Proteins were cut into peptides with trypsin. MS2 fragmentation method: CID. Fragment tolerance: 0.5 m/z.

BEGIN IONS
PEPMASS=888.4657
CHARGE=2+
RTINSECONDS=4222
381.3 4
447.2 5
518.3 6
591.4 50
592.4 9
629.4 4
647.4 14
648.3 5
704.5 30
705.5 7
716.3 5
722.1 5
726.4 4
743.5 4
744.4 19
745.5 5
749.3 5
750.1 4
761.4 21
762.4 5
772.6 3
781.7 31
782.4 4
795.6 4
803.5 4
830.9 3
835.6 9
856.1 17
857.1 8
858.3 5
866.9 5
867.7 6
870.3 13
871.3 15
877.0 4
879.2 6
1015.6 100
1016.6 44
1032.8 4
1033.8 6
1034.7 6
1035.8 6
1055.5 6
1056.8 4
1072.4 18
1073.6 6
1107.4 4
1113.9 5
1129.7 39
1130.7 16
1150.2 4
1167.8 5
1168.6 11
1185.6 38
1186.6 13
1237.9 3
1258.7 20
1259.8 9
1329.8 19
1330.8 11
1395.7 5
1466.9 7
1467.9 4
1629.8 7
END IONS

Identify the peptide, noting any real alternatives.
ADFIAENPDVLPLAYK
Conf.: very strong

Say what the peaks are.
1015.6 is y9, 591.4 is y5, 1016.6 is y9 isotope, 1129.7 is y10, 1185.6 is b11, 704.5 is y6, 761.4 is b7, 1258.7 is y11, 1329.8 is y12, 744.4 is b7-NH3, 1072.4 is b10, 1130.7 is y10 isotope, 647.4 is b6, 1186.6 is b11 isotope, 1330.8 is y12 isotope, 1168.6 is b11-NH3, 592.4 is y5 isotope, 1259.8 is y11 isotope, 1466.9 is b14, 1629.8 is b15, 705.5 is y6 isotope, 1073.6 is b10 isotope, 1055.5 is b10-NH3, 518.3 is b5, 1395.7 is b13, 447.2 is b4, 762.4 is b7 isotope, 722.1 is y13(2+), 648.3 is b6 isotope, 745.5 is b7-NH3 isotope, 1467.9 is b14 isotope, 795.6 is y14(2+), 381.3 is y3, 743.5 is b7-H2O, 629.4 is b6-H2O, 803.5 is y7